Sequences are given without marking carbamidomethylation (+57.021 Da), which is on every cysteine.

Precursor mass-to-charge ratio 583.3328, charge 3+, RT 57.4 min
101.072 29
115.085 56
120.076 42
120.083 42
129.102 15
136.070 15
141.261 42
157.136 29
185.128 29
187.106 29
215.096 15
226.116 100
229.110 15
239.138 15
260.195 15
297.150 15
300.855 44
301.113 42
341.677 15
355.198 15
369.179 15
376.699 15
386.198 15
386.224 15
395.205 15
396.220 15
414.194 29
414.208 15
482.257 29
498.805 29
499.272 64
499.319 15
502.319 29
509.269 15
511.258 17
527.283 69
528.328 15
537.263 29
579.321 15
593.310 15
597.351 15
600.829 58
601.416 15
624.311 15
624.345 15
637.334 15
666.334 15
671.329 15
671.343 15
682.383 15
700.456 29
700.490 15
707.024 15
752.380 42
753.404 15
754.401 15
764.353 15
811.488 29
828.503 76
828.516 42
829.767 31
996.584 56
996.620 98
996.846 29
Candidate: IANDLPQPAQVVELLK
Chance of being right: 90%
Precursor mass error: -6.5 ppm
Matched intensity: 35%
Bonds covered: 9 of 15
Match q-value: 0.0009
Observed mass: 1746.977 Da
Matched peaks:
101.072 29 imm. Q
115.085 56 ?
120.076 42 ?
120.083 42 ?
129.102 15 y1-H2O
136.070 15 ?
141.261 42 ?
157.136 29 a2
185.128 29 b2
187.106 29 ?
215.096 15 ?
226.116 100 ?
229.110 15 ?
239.138 15 ?
260.195 15 y2
297.150 15 int QPA
300.855 44 ?
301.113 42 int AND
341.677 15 ?
355.198 15 ?
369.179 15 ?
376.699 15 ?
386.198 15 a4
386.224 15 ?
395.205 15 ?
396.220 15 int PAQV
414.194 29 b4
414.208 15 ?
482.257 29 ?
498.805 29 y9++
499.272 64 ?
499.319 15 ?
502.319 29 y4
509.269 15 b5-H2O
511.258 17 ?
527.283 69 b5
528.328 15 ?
537.263 29 ?
579.321 15 ?
593.310 15 ?
597.351 15 ?
600.829 58 ?
601.416 15 ?
624.311 15 ?
624.345 15 b6
637.334 15 ?
666.334 15 ?
671.329 15 ?
671.343 15 ?
682.383 15 ?
700.456 29 y6
700.490 15 ?
707.024 15 ?
752.380 42 b7
753.404 15 ?
754.401 15 ?
764.353 15 ?
811.488 29 y7-NH3
828.503 76 ?
828.516 42 y7
829.767 31 ?
996.584 56 ?
996.620 98 y9
996.846 29 ?

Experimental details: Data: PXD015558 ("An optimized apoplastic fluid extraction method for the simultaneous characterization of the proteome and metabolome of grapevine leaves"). The sample is from Vitis vinifera. The sample: material: leaf apoplastic fluid; extract: apoplastic proteins, methanol/ammonium acetate precipitated, in-gel trypsin digest. Proteins were subjected to digestion with trypsin. Mass spectrometer: TripleTOF 6600.